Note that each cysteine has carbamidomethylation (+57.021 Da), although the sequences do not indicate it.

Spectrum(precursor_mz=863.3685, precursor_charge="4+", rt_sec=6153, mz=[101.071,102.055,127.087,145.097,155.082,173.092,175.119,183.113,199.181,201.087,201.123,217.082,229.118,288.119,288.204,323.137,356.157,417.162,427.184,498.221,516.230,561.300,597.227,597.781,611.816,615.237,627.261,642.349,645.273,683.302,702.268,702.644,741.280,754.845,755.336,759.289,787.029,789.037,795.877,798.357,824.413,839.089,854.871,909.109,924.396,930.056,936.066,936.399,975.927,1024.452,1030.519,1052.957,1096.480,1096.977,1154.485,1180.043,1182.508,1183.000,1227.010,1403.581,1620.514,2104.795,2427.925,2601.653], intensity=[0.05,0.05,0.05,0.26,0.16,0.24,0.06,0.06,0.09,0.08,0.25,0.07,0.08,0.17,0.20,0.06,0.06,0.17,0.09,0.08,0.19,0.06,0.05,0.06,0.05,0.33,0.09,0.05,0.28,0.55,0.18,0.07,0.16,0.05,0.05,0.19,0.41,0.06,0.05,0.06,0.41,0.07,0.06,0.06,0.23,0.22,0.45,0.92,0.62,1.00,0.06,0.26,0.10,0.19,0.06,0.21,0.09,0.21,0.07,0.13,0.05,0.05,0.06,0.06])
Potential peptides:
  EVSEAEPGGGSSGDSGPPEESGQEMMEEKEEIR [90%]
Chemical formula: C137H216N38O62S2
Mass error: +2.6 ppm
Bond coverage: 13 of 32
Taxon: Homo sapiens
Assigned peaks: Q immonium (101.071); a1 (102.055); int(PG-CO) (127.087); int(PG) (155.082); int(EA-CO) (173.092); y1 (175.119); int(EA) (201.087); a2 (201.123); int(SE) (217.082); b2 (229.118); int(SEA) (288.119); y2 (288.204); int(PGGGS) (356.157); int(SEAE) (417.162); b4-H2O (427.184); b5-H2O (498.221); b5 (516.230); y9 2+ (597.781); b6-H2O (627.261); b6 (645.273); y17 3+ (683.302); y12 2+ (754.845); y13 2+ (798.357); y27 3+ (936.066); y27 3+ isotope (936.399); y16 2+ (975.927); y17 2+ (1024.452); y18 2+ (1052.957); y19 2+ (1096.480); y19 2+ isotope (1096.977); y21 2+ (1182.508); y21 2+ isotope (1183.000)

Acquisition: This sample is of Homo sapiens origin. The sample: material: cells; strain: 143B.TK- and its rho0 derivative (mixed); method: SILAC labelling, Q Exactive; silac mix: rho0 cells versus parental 143B.TK- cells. Digested with trypsin. The fragments were produced by HCD.